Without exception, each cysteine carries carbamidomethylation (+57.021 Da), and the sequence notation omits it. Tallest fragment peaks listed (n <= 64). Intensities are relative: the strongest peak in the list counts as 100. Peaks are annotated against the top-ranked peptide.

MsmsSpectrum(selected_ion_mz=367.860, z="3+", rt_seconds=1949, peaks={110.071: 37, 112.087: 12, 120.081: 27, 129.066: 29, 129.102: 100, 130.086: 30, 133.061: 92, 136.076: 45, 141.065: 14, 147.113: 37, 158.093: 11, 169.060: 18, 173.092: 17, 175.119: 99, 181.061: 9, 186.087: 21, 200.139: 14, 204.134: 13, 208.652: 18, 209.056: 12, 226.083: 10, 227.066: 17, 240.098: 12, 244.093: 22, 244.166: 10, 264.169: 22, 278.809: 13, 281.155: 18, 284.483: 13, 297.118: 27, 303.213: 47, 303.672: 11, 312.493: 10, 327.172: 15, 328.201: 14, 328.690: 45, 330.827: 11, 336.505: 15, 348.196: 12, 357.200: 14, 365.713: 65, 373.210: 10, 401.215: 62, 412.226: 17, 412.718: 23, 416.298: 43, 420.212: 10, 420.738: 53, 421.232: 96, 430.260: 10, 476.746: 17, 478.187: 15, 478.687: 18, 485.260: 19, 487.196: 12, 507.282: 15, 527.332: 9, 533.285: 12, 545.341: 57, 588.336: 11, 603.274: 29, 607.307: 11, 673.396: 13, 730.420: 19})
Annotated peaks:
175.119: y1 +R
303.213: y2 +K
416.298: y3 +L
208.652: y3++
545.341: y4 +E
673.396: y5 +Q
730.420: y6 +G
365.713: y6++
244.093: b2 +DQ
158.093: y1-NH3
200.139: y3-NH3++
527.332: y4-H2O
264.169: y4-H2O++
328.201: y5-H2O++
328.690: y5-NH3++
357.200: y6-NH3++
420.738: y7-H2O++
421.232: y7-NH3++
485.260: y8-NH3++
226.083: b2-H2O
227.066: b2-NH3
186.087: internal QG
112.087: imm. R-NH3
Peptide: DQQGQELKR [99%]
Mods: none
Formula: C44H76N16O17
Monoisotopic mass: 1100.5574 Da
Intensity explained: 45%
Protein match: Oxidation resistance protein 1 (Oxr1, Q4KMM3)
Location: 478-486
Residues the ladder does not order: D1-Q2

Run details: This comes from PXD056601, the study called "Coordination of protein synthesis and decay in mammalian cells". Sample: Mus musculus. Protease used: trypsin. Fragment spectra were generated by HCD and measured on Orbitrap Exploris 480.